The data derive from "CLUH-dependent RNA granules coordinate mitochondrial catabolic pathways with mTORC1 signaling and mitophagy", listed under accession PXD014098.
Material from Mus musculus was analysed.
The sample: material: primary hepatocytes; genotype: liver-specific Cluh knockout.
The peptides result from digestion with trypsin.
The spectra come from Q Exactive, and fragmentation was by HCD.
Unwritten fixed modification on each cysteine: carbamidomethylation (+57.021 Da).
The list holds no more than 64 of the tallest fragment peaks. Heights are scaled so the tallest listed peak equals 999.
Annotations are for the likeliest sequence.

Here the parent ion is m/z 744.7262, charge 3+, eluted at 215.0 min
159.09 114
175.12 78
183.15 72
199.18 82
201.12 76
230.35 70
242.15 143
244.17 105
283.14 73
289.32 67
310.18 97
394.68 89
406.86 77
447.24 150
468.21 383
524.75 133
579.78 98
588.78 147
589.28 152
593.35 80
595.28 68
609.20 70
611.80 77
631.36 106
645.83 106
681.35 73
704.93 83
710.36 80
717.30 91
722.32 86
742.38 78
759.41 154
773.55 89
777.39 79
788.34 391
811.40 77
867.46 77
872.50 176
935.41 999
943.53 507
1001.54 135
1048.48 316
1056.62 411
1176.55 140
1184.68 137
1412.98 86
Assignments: 242.15 internal IQ, 310.18 y2, 394.68 b7²⁺, 447.24 y3, 468.21 b8²⁺, 524.75 b9²⁺, 579.78 b10-H2O²⁺, 588.78 b10²⁺, 589.28 b10²⁺+i, 631.36 y5, 717.30 b6, 742.38 y6-NH3, 759.41 y6, 788.34 b7, 872.50 y7, 935.41 b8, 943.53 y8, 1048.48 b9, 1056.62 y9, 1176.55 b10, 1184.68 y10
Match: CRTSPDAFIQLALQLAHYK, very strong
PTMs: only the fixed ones; Mass error: +2.1 ppm; Cleavages seen: 11 of 18; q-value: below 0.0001; From protein: Carnitine O-palmitoyltransferase 1, liver isoform (Cpt1a, P97742); Organism: Mus musculus; Neutral mass: 2231.157 Da; Residues the ladder does not order: C1-D6, L15-A16, Y18-K19